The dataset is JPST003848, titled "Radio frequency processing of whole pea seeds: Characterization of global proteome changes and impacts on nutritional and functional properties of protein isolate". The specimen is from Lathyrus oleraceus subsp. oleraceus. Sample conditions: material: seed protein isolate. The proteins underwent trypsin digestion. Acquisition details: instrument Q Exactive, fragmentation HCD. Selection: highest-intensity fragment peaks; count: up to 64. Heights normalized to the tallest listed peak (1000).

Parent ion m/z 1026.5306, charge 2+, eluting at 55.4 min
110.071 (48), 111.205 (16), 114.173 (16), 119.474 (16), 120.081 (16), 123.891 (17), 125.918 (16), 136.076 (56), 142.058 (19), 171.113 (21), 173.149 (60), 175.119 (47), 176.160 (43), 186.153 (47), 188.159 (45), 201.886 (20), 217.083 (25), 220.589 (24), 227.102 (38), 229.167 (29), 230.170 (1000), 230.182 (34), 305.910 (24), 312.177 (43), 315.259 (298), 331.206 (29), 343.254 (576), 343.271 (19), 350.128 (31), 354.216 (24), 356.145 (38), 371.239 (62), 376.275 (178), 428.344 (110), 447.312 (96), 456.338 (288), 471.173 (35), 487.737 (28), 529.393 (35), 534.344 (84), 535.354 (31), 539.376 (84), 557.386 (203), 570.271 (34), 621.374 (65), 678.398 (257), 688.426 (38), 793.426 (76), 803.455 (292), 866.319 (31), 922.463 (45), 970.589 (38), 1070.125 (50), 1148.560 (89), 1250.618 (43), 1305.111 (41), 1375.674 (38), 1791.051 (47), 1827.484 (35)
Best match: [+229.1629]-LITMDTPEEDGSSAK[+229.1629]
Confidence in the match: very high, 99%
Modifications: a TMT 6/10/11-plex tag on the N-terminus and a TMT 6/10/11-plex tag on K15 | Explained intensity: 76% | Bonds covered: 13 of 14 | Taxon: Pisum sativum | Residues whose order the peaks leave open: P7-E8
Peak labels: 230.170 intact tag; 343.254 b1; 315.259 a1; 803.455 b5; 456.338 b2; 678.398 y5; 557.386 b3; 376.275 y1; 428.344 a2; 447.312 y2; 1148.560 y9; 539.376 b3-H2O; 534.344 y3; 793.426 y6; 621.374 y4; 922.463 y7; 227.102 internal PE; 688.426 b4; 356.145 internal PEE; 471.173 internal PEED; 529.393 a3; 217.083 internal DT